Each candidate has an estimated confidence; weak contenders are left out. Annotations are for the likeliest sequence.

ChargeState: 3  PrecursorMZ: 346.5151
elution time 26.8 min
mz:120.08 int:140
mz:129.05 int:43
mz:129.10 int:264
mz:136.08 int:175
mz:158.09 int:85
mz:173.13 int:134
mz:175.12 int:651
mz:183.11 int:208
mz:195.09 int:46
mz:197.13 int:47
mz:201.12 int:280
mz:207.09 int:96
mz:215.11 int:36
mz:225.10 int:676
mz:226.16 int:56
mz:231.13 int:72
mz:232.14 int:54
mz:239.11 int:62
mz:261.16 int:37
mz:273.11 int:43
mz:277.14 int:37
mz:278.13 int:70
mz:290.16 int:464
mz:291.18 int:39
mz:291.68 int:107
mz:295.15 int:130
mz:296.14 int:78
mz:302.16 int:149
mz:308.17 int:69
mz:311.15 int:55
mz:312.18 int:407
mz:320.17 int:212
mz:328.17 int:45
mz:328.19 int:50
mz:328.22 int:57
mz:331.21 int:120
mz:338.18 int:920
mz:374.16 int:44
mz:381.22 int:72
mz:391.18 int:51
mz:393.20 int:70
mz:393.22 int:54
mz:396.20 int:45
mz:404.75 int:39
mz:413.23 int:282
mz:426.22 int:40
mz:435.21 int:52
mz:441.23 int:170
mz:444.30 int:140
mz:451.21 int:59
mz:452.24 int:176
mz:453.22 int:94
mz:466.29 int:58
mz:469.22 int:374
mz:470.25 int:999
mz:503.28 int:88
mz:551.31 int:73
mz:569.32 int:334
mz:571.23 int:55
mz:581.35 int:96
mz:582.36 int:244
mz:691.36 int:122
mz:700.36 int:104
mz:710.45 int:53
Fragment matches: 175.12 -> y1; 312.18 -> y2; 413.23 -> y3; 470.25 -> y4; 569.32 -> y5; 700.36 -> y6; 225.10 -> b2; 338.18 -> b3; 469.22 -> b4; 158.09 -> y1-NH3; 295.15 -> y2-NH3; 396.20 -> y3-NH3; 452.24 -> y4-H2O; 453.22 -> y4-NH3; 551.31 -> y5-H2O; 207.09 -> b2-H2O; 320.17 -> b3-H2O; 451.21 -> b4-H2O; 441.23 -> a4; 173.13 -> int(SL-CO); 183.11 -> int(SL-H2O); 201.12 -> int(SL); 239.11 -> int(TH); 278.13 -> int(GTH-H2O); 296.14 -> int(GTH)
Possible sequences:
  HSLMVGTHR (firm)
Chemical formula: C43H72N16O12S
Calculated mass: 1036.5236 Da
Mass error: -0.2 ppm
Protein: Transcription factor 4 (TCF4, P15884)
Residues: 447-455
Organism: Homo sapiens
Order not shown by the fragments: H1-S2

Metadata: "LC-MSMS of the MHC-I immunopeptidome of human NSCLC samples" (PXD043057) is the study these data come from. Source organism: Homo sapiens. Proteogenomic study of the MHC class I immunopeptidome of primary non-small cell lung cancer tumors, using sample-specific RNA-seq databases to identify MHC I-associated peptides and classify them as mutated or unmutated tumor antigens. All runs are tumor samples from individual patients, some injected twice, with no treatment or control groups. Conditions of this sample: material: lung tumor tissue; clinical group: non-small cell lung carcinoma; extract: MHC class I immunoprecipitation (W6/32), eluted peptides. Digestion enzyme: none used. The instrument used was orbitrap.